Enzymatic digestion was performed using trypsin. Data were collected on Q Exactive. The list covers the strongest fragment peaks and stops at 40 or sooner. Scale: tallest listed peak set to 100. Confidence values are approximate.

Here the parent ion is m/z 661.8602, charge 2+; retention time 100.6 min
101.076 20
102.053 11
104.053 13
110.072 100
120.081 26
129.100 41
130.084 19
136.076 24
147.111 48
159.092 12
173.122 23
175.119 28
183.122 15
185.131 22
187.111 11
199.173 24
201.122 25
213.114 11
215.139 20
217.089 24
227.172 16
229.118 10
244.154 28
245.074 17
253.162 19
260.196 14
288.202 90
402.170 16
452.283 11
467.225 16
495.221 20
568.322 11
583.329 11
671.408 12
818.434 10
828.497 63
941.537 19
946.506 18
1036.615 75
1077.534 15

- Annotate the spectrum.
  147.111 y1+; 828.497 y7+; 245.074 b2+; 495.221 b4+; 818.434 b7+; 946.506 b8+; 1077.534 b9+; 130.084 y1-NH3+; 467.225 a4+; 452.283 int(PLLQ); 104.053 imm M; 110.072 imm H

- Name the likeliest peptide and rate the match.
  DELHPLLQMVK (99%)

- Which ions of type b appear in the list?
  b2, b4, b7, b8 and b9.